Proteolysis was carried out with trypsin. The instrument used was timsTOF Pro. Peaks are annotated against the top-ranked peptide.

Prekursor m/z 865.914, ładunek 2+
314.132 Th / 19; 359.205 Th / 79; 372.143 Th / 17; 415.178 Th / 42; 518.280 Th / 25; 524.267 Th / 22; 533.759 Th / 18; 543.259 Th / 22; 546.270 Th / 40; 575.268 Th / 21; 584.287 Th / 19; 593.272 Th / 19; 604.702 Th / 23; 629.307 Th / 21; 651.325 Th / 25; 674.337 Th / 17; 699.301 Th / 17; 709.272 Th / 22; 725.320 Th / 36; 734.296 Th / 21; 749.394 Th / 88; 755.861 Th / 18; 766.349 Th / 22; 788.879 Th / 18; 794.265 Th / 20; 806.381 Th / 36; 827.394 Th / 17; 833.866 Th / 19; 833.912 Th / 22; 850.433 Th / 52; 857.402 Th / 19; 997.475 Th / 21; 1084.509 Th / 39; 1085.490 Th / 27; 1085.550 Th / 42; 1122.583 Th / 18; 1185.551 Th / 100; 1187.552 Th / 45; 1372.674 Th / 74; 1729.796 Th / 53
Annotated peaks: 359.21 [y3+], 749.39 [y6+], 850.43 [y7+], 997.48 [y8+], 1084.51 [y9+], 1185.55 [y10+], 593.27 [y10++], 546.27 [b5+], 533.76 [y9-H2O++], 584.29 [y10-H2O++], 755.86 [y13-H2O++], 806.38 [y14-H2O++], 314.13 [b3-H2O+], 415.18 [b4-H2O+], 629.31 [b6-H2O+], 518.28 [a5+], 833.91 [p-CH4SO++], 857.40 [p-NH3++]
Leading candidate: TTETITSM(+15.99)TVQYSPR [strong]
Formula: C72H119N19O28S
Share of listed intensity explained: 53%
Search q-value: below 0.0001
Residues whose order the peaks leave open: T1-I5, V10-Y12, S13-R15